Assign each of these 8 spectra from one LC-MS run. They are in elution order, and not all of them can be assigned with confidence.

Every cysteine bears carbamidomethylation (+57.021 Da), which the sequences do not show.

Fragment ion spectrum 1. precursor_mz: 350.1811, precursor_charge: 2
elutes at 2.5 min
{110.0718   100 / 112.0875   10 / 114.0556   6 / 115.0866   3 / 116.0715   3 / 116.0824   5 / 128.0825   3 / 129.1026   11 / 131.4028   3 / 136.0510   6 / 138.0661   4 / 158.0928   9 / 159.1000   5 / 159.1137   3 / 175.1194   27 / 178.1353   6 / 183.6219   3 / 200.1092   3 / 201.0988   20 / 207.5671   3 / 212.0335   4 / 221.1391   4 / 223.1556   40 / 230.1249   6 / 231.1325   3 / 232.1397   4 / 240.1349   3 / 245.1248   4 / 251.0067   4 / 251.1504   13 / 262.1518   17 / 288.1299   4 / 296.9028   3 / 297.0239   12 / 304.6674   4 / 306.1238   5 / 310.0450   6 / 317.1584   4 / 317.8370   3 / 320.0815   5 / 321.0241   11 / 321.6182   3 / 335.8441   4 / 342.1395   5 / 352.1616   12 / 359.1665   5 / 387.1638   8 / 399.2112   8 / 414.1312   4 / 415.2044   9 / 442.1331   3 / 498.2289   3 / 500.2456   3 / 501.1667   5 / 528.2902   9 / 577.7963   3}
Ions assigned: -
Best candidate: no reliable match

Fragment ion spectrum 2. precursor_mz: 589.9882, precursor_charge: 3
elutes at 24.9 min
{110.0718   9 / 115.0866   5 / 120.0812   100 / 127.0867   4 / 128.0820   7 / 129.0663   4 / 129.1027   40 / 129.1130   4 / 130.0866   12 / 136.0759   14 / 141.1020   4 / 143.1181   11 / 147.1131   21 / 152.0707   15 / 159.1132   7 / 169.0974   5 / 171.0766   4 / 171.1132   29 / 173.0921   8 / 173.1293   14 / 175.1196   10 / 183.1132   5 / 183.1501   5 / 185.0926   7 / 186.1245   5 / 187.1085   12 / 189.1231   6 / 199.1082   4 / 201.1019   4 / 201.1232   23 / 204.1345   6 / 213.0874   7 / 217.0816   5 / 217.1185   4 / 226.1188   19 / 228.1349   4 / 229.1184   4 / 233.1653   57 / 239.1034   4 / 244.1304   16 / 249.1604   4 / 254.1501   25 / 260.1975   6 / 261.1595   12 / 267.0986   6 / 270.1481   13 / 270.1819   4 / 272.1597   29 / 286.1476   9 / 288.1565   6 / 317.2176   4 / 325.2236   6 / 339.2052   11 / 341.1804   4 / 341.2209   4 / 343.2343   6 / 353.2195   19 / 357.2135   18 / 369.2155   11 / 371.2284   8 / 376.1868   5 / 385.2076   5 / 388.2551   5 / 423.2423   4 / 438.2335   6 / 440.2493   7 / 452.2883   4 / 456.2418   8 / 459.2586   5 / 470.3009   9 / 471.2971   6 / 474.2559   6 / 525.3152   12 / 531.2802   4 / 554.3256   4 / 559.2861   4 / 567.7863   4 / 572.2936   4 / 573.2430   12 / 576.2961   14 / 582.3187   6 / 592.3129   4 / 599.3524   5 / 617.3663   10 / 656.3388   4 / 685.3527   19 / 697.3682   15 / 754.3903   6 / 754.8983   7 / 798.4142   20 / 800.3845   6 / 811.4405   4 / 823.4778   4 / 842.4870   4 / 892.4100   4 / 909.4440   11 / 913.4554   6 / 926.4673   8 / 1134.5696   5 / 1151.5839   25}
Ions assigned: 147.1131 y(1) +K, 260.1975 y(2) +I, 317.2176 y(3) +G, 159.1132 y(3)++, 388.2551 y(4) +A, 525.3152 y(5) +H, 697.3682 y(7) +GD, 798.4142 y(8) +T, 926.4673 y(9) +Q, 1151.5839 y(11) +PQ, 576.2961 y(11)++, 754.3903 y(14)++ +DKL, 261.1595 b(2) +FL, 376.1868 b(3) +D, 617.3663 b(5) +KL, 842.4870 b(7) +PQ, 129.1027 y(1)-H2O, 130.0866 y(1)-NH3, 371.2284 y(4)-NH3, 909.4440 y(9)-NH3, 1134.5696 y(11)-NH3, 567.7863 y(11)-NH3++, 244.1304 b(4)-NH3++, 599.3524 b(5)-H2O, 233.1653 a(2), 339.2052 internal LPQ, 357.2135 internal LDK, 470.3009 internal LDKL, 110.0718 imm(H), 120.0812 imm(F), 754.8983 y(14)++ isotope
Best candidate: FLDKLPQQTGDHAGIK [firm]
Modifications: none
Monoisotopic mass: 1766.9315 Da
Mass error: +6.3 ppm
Bonds covered: 11 of 15
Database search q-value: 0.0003
Source protein: Stimulator of interferon genes protein (STING1, Q86WV6)
Order not shown by the fragments: F1-L2, K4-L5, P6-Q7, G10-D11

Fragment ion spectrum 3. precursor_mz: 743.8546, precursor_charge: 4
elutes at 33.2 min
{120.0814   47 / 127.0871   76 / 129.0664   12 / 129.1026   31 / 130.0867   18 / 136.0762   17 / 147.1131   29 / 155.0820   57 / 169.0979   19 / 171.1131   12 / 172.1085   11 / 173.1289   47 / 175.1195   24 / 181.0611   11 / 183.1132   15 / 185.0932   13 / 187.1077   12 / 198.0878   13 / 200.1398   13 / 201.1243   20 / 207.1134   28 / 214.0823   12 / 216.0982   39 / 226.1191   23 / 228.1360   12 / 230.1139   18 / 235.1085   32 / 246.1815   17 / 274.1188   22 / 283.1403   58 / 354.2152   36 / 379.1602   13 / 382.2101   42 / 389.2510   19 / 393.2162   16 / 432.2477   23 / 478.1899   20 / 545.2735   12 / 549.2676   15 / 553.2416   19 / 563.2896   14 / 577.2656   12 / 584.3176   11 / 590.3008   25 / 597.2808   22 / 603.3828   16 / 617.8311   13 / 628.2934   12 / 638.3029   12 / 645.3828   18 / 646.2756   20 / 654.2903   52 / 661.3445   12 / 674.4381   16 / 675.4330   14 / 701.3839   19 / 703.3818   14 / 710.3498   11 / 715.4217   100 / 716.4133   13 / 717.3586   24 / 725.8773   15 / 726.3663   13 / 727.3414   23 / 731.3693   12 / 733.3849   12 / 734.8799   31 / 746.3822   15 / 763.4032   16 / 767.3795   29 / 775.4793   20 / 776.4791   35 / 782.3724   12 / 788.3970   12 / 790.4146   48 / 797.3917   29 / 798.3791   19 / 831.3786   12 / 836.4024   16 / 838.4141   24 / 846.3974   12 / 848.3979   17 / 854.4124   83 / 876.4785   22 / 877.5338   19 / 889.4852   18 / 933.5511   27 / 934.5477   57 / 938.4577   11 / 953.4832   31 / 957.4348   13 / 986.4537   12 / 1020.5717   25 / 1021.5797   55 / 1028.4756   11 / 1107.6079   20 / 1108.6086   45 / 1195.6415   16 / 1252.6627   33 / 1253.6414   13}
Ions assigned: 147.1131 y(1) +K, 246.1815 y(2) +V, 393.2162 y(3) +M(+15.99), 553.2416 y(4) +C, 654.2903 y(5) +T, 767.3795 y(6) +I, 854.4124 y(7) +S, 953.4832 y(8) +V, 155.0820 b(2) +GP, 283.1403 b(3) +Q, 382.2101 b(4) +V, 545.2735 b(5) +Y, 848.3979 b(8) +TMA, 129.1026 y(1)-H2O, 130.0867 y(1)-NH3, 590.3008 y(5)-CH4SO, 703.3818 y(6)-CH4SO, 790.4146 y(7)-CH4SO, 836.4024 y(7)-H2O, 889.4852 y(8)-CH4SO, 957.4348 y(16)-NH3++, 831.3786 b(8)-NH3, 127.0871 a(2), 354.2152 a(4), 136.0762 imm(Y)
Best candidate: GPQVYTMAPPKEEM(+15.99)TQSQVSITCM(+15.99)VK [good]; or GPQVYTM(+15.99)APPKEEMTQSQVSITCM(+15.99)VK [speculative]
Modifications: oxidation on M14 and oxidation on M24
Monoisotopic mass: 2971.3799 Da
Mass error: +3.1 ppm
Bonds covered: 13 of 25
Order not shown by the fragments: G1-P2, T6-A8, P9-Q18

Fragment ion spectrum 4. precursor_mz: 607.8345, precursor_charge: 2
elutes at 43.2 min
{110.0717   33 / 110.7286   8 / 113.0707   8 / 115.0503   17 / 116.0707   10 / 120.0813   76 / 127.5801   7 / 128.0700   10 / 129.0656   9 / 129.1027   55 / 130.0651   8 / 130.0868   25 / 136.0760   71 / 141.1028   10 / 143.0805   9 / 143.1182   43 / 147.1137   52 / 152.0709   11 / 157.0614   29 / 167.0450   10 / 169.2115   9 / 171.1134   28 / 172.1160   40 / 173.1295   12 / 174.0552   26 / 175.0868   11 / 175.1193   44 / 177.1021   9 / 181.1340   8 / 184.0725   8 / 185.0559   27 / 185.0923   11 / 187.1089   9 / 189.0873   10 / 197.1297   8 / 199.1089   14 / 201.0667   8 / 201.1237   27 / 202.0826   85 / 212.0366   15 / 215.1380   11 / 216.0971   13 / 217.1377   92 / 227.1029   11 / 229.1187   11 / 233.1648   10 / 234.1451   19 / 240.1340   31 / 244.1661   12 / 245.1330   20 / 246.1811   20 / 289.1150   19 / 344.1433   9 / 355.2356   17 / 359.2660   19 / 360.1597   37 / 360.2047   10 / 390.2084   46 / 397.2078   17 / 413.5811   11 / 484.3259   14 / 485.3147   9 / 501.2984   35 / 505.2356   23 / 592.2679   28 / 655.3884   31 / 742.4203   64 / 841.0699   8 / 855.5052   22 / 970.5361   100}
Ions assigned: 175.1193 y(1) +R, 484.3259 y(4) +PVL, 655.3884 y(6) +GN, 742.4203 y(7) +S, 855.5052 y(8) +L, 970.5361 y(9) +D, 245.1330 b(2) +MI, 360.1597 b(3) +D, 217.1377 a(2)
Best candidate: MIDLSGNPVLR [good]
Modifications: none
Monoisotopic mass: 1213.6489 Da
Mass error: +4.6 ppm
Bonds covered: 6 of 10
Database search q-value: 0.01
Source protein: CDP-diacylglycerol--inositol 3-phosphatidyltransferase (CDIPT, O14735)
Order not shown by the fragments: M1-I2, G6-N7, P8-L10

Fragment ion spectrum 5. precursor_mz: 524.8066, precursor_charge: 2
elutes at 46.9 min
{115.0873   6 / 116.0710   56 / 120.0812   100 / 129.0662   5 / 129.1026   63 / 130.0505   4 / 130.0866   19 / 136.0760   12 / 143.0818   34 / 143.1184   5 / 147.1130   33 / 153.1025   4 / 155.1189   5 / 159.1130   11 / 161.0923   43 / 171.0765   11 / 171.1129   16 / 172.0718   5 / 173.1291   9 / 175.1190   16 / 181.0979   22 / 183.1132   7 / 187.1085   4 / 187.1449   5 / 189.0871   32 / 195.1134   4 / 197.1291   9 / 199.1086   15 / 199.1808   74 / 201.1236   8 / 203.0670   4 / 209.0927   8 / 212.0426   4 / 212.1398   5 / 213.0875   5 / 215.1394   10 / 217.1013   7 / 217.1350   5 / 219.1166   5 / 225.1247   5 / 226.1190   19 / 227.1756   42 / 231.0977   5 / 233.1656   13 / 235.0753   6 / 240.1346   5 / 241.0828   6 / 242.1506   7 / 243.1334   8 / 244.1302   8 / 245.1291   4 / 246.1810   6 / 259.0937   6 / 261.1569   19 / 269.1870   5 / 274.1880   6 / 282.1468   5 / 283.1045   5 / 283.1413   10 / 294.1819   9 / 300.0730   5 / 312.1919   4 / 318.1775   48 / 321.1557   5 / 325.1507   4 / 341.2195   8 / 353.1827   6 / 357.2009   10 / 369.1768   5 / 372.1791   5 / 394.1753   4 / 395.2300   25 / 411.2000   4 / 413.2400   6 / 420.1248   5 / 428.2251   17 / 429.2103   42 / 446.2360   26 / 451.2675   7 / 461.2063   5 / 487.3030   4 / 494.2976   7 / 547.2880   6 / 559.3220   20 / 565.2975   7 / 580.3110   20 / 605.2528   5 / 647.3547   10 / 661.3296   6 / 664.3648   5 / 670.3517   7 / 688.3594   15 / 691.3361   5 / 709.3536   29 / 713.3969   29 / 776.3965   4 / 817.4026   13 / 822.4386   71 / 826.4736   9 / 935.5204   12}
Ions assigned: 175.1190 y(1) +R, 451.2675 y(3) +IY, 580.3110 y(4) +E, 709.3536 y(5) +E, 822.4386 y(6) +L, 935.5204 y(7) +L, 227.1756 b(2) +LL, 321.1557 y(2)-NH3, 282.1468 y(4)-NH3++, 691.3361 y(5)-H2O, 199.1808 a(2), 372.1791 internal LEE, 136.0760 imm(Y)
Best candidate: LLLEEIYR [good]
Modifications: none
Monoisotopic mass: 1047.5964 Da
Mass error: +2.1 ppm
Bonds covered: 6 of 7
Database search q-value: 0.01
Source protein: RNA 3'-terminal phosphate cyclase-like protein (RCL1, Q9Y2P8)
Order not shown by the fragments: I6-Y7

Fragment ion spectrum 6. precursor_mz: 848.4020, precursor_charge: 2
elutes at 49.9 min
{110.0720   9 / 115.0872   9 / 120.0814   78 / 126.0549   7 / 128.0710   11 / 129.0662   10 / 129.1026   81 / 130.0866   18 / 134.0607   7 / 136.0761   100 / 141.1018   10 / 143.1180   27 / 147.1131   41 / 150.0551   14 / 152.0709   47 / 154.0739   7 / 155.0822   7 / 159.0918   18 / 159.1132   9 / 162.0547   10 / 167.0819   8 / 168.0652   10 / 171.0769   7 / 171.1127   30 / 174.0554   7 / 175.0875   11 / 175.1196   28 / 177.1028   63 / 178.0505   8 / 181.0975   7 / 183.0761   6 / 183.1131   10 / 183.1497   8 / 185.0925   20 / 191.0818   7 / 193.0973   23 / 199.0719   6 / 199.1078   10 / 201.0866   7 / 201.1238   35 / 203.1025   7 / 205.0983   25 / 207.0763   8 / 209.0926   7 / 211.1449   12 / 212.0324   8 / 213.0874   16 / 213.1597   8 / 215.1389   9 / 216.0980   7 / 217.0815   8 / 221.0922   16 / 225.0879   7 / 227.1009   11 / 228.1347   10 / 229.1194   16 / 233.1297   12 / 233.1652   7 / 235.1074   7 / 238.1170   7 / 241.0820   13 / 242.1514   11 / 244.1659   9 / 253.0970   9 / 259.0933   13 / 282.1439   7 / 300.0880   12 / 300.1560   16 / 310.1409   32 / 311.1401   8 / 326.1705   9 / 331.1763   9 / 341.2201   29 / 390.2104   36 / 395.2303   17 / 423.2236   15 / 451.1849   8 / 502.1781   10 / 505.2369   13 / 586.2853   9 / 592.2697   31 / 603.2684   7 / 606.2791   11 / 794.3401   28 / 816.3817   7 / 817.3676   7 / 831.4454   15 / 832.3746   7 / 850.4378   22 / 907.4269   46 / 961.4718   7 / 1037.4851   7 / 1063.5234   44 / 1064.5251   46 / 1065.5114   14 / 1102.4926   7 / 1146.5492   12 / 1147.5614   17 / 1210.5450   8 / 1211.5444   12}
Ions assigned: -
Best candidate: unassigned

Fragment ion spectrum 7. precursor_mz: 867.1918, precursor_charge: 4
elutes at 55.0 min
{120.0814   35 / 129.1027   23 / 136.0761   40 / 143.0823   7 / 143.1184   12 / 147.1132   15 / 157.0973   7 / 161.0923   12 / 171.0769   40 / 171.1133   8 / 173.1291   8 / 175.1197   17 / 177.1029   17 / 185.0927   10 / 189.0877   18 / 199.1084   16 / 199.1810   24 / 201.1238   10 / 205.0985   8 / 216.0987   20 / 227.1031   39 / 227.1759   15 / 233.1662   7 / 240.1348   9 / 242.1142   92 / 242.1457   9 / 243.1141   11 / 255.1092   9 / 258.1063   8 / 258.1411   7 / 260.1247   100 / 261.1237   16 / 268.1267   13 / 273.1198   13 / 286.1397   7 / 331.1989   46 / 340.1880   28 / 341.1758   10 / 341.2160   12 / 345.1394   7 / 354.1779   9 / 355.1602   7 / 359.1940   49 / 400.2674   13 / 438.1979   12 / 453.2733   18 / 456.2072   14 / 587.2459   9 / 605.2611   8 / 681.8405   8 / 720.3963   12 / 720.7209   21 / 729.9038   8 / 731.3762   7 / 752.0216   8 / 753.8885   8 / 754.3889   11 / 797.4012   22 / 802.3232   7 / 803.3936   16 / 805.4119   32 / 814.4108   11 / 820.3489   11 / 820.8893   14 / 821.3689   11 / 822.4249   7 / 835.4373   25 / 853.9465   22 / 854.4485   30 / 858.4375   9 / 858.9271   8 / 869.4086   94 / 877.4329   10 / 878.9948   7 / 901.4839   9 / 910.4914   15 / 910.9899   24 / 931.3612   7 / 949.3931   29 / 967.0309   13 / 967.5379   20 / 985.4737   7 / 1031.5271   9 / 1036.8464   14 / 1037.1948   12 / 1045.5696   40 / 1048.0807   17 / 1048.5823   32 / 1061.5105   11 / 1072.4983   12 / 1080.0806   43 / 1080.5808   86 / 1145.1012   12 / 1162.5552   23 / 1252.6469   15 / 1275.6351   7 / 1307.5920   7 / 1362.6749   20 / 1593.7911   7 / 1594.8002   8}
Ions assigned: 835.4373 y(7), 1045.5696 y(9) +PL, 753.8885 y(13)++, 1593.7911 y(14) +S, 797.4012 y(14)++, 853.9465 y(15)++ +I, 910.4914 y(16)++ +L, 967.0309 y(17)++ +L, 1080.0806 y(19)++ +PE, 720.3963 y(19)+++, 189.0877 b(2) +TS, 260.1247 b(3) +A, 359.1940 b(4) +V, 1307.5920 b(13), 901.4839 y(16)-H2O++, 1048.0807 y(19)-CH4SO++, 1594.8002 y(29)-H2O++, 171.0769 b(2)-H2O, 242.1142 b(3)-H2O, 161.0923 a(2), 331.1989 a(4), 286.1397 internal PST, 340.1880 internal PEL, 345.1394 internal SQE, 355.1602 internal QEP, 453.2733 internal PELL, 605.2611 internal PSTSTM, 120.0814 imm(F), 754.3889 y(13)++ isotope, 854.4485 y(15)++ isotope, 910.9899 y(16)++ isotope, 967.5379 y(17)++ isotope, 1048.5823 y(19)-CH4SO++ isotope, 1080.5808 y(19)++ isotope
Best candidate: TSAVPSTSTMSQEPELLISGM(+15.99)EKPLPLRTDFS [good]
Modifications: oxidation on M21
Monoisotopic mass: 3464.7055 Da
Mass error: +9.4 ppm
Bonds covered: 11 of 31
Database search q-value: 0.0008
Source protein: Stimulator of interferon genes protein (STING1, Q86WV6)
Order not shown by the fragments: T1-S2, P5-E13, P14-E15, G20-K23, P24-L25, P26-S32

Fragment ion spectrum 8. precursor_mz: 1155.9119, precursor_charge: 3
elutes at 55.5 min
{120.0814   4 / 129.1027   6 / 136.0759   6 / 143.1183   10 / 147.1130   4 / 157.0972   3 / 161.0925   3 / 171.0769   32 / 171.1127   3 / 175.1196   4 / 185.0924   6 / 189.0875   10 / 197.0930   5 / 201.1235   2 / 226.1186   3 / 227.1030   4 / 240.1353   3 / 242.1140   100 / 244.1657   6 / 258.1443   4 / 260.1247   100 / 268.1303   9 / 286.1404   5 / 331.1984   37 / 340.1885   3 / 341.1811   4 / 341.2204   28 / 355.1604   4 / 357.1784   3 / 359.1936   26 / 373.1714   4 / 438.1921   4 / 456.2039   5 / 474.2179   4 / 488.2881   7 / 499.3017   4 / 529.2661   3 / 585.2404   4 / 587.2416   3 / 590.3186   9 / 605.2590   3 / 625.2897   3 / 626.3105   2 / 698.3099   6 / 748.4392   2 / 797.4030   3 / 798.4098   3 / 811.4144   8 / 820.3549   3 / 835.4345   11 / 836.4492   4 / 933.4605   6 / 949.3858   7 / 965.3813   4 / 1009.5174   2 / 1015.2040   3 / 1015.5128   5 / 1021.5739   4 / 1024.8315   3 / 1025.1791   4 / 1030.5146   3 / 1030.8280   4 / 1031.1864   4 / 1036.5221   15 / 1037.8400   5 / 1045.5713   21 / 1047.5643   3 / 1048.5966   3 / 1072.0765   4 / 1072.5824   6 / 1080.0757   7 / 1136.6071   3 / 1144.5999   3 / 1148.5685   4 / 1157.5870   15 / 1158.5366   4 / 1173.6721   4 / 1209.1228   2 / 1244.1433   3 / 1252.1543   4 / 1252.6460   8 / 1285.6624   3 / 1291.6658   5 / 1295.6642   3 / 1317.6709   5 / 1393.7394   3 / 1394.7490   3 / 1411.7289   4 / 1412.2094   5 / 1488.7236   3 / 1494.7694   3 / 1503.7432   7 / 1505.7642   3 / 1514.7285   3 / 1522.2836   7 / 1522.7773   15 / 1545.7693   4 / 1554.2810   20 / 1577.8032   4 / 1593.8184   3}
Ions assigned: 625.2897 y(5), 835.4345 y(7) +PL, 1045.5713 y(9) +PL, 1173.6721 y(10) +K, 1593.8184 y(14), 797.4030 y(14)++, 1080.0757 y(19)++, 1144.5999 y(20)++ +E, 1252.1543 y(22)++ +SQ, 1317.6709 y(23)++ +M, 1411.7289 y(25)++ +ST, 1505.7642 y(27)++ +ST, 1554.2810 y(28)++ +P, 189.0875 b(2) +TS, 260.1247 b(3) +A, 359.1936 b(4) +V, 1285.6624 y(11)-NH3, 1522.2836 y(28)-CH4SO++, 1545.7693 y(28)-NH3++, 171.0769 b(2)-H2O, 242.1140 b(3)-H2O, 341.1811 b(4)-H2O, 626.3105 b(7)-H2O, 1412.2094 b(27)-H2O++, 161.0925 a(2), 331.1984 a(4), 143.1183 internal AV-CO, 157.0972 internal PS-CO, 171.1127 internal AV, 185.0924 internal PS, 201.1235 internal IS, 227.1030 internal EP, 240.1353 internal EK-H2O, 258.1443 internal EK, 268.1303 internal PST-H2O, 286.1404 internal PST, 340.1885 internal PEL, 355.1604 internal QEP, 373.1714 internal PSTS, 474.2179 internal PSTST, 605.2590 internal PSTSTM, 120.0814 imm(F), 1252.6460 y(22)++ isotope, 1522.7773 y(28)-CH4SO++ isotope
Best candidate: TSAVPSTSTMSQEPELLISGM(+15.99)EKPLPLRTDFS [fair]; or TSAVPSTSTM(+15.99)SQEPELLISGMEKPLPLRTDFS [speculative]
Source protein: Stimulator of interferon genes protein (STING1, Q86WV6)

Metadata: This one is from Homo sapiens. The study looks for proteins that interact with STING under hypoxia in a breast cancer cell line, using anti-Flag immunoprecipitation of Flag-STING followed by gel separation and LC-MS/MS. It also maps phosphorylation of purified ADSL by IKKβ in an in vitro kinase assay. Conditions of this sample: strain: BT-549; material: cells; genotype: Flag-STING expression; treatment: anti-Flag immunoprecipitation. Proteins were subjected to digestion with trypsin. MS/MS on LTQ Orbitrap Elite, fragmentation by HCD.